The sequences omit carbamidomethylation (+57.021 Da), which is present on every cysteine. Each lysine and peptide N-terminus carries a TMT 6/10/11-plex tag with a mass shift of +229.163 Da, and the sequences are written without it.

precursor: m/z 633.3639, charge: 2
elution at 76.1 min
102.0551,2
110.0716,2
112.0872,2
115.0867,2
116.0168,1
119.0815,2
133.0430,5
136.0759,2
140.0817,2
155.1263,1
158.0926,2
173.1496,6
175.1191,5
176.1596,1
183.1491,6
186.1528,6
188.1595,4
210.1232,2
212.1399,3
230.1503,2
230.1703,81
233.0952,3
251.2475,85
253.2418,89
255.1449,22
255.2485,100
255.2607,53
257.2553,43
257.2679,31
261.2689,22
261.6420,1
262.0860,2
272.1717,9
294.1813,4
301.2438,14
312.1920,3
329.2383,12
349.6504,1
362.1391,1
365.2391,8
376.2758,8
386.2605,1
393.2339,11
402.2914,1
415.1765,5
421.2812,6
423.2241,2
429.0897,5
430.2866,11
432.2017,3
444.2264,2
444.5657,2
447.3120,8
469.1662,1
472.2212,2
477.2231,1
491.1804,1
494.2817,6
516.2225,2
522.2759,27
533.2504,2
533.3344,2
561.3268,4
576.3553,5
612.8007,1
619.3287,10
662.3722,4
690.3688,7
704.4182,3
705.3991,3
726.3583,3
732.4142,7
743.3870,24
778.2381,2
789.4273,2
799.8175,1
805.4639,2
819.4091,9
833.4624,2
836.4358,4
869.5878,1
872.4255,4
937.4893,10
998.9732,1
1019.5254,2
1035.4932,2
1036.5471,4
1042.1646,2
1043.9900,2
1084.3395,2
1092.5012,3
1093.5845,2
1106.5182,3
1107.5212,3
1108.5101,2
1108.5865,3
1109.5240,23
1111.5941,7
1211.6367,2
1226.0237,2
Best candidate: VTMEEAK
Chance of being right: 0.90
Next best: none found
Modifications: only the fixed ones | Molecular formula: C49[13C]8H98N10[15N]2O17S | Monoisotopic mass: 1264.7103 Da | Precursor error: +2.4 ppm | Backbone bonds with an ion: 6 of 6 | Taxon: Cyprinodon variegatus | Residues whose order the peaks leave open: none
Fragment matches:
intact tag	230.1703
a_1	301.2438
b_1	329.2383
b_2	430.2866
y_6	937.4893
b_5	819.4091
y_2	447.3120
y_1	376.2758
b_4	690.3688
y_3	576.3553
b_3	561.3268
y_5	836.4358
a_4	662.3722
y_4	705.3991
a_3	533.3344
Imm-E	102.0551
a_2	402.2914

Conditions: The sample is from Cyprinodon variegatus. Recorded for this sample: run type: fraction series; material: liver; sex: male; TMT mix: 5 ethinyl estradiol 100 ng/L pools and 5 solvent control (DMSO) pools; time: 7 days exposure. Proteins were cut into peptides with trypsin. For these measurements the instrument was LTQ Orbitrap Elite.